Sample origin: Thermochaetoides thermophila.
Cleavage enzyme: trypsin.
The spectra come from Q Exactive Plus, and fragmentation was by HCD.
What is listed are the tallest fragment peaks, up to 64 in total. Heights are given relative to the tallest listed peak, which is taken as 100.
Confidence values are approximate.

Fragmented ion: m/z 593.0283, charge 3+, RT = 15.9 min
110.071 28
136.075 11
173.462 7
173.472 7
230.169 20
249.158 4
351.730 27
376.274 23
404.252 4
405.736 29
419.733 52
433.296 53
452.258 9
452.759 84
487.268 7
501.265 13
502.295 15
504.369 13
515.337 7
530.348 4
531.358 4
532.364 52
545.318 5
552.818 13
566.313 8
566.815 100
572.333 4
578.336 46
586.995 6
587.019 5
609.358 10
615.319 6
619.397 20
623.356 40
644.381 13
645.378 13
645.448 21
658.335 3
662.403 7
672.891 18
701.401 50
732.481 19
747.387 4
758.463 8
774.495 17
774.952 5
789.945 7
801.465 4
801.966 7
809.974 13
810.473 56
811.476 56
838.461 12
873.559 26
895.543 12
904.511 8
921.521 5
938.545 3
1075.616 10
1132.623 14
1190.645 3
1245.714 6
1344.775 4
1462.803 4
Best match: [+229.1629]-K[+229.1629]DSDVEIVGK[+229.1629]
Probability: 0.99
Formula: C70[13C]12H140N15[15N]3O24; Calculated mass: 1776.0601 Da; Precursor error: +1.6 ppm; Cleavages seen: 8 of 9; Source protein: Elongation factor Tu (CTHT_0065730, G0SGB5); Taxon: Chaetomium thermophilum; Residues whose order the peaks leave open: S3-D4
Annotation: y(1) (376.274), y(2) (433.296), y(3) (532.364), y(4) (645.448), y(5) (774.495), y(6) (873.559), y(8) (1075.616), y(9) (1190.645), b(2)^2+ (351.730), b(4) (904.511), b(4)^2+ (452.759), b(5)^2+ (502.295), b(6) (1132.623), b(6)^2+ (566.815), b(7) (1245.714), b(7)^2+ (623.356), b(8) (1344.775), b(8)^2+ (672.891), b(9)^2+ (701.401), y(3)-NH3 (515.337), p-H2O^3+ (587.019), intact tag (230.169)